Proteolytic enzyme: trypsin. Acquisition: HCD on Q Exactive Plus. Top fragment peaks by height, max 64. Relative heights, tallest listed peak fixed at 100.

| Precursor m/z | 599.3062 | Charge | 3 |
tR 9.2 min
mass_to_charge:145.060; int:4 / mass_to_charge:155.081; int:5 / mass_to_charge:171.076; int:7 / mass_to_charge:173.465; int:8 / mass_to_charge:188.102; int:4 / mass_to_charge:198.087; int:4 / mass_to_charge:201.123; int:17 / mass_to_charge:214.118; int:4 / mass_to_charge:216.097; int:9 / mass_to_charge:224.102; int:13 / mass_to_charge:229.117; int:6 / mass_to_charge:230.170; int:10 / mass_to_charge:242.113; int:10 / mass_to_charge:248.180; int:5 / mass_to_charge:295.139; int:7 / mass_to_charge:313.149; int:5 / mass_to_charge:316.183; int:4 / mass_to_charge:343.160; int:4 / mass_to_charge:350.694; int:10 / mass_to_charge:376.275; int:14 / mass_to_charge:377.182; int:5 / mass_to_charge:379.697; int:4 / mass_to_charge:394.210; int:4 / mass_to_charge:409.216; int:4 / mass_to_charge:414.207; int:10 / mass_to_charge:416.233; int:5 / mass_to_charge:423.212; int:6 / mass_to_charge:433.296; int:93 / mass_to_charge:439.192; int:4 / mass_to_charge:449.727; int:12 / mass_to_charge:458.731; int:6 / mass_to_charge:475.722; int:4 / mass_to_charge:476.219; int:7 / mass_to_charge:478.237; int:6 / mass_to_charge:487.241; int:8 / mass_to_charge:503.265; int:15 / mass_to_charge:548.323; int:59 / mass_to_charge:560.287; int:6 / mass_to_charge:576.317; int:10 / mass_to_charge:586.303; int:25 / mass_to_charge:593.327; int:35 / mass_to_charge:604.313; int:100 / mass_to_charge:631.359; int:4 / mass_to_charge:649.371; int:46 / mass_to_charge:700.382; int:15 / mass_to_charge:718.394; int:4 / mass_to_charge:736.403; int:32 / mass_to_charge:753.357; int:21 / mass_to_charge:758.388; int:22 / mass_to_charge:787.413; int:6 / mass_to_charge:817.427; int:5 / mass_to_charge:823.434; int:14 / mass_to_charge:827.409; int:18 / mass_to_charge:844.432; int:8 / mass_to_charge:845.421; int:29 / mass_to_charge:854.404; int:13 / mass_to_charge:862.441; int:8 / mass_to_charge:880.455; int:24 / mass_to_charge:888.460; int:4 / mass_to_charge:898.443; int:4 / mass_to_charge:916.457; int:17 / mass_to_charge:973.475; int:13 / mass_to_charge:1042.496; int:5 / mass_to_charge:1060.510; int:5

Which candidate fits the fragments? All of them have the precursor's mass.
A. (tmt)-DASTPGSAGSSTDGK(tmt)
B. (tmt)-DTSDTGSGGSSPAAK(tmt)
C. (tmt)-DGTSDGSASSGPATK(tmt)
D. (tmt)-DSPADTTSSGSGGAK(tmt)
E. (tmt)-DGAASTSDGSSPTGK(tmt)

Answer: A

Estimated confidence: very strong, 99%
Labelled peaks: int GS at 145.060, int PG at 155.081, int GSA-H2O at 198.087, int GSA at 216.097, int PGS-H2O at 224.102, cleaved tag at 230.170, int PGS at 242.113, int PGSA at 313.149, y4-H2O^2 at 316.183, int STPG at 343.160, y1 at 376.275, b2 at 416.233, y2 at 433.296, b3 at 503.265, y3 at 548.323, a4 at 576.317, b4-H2O at 586.303, b4 at 604.313, y4-H2O at 631.359, y4 at 649.371, y5-H2O at 718.394, y5 at 736.403, b6 at 758.388, a7 at 817.427, y6 at 823.434, b7-H2O at 827.409, b7 at 845.421, y7-H2O at 862.441, y7 at 880.455, a8 at 888.460, b8-H2O at 898.443, b8 at 916.457, b9 at 973.475, b10-H2O at 1042.496, b10 at 1060.510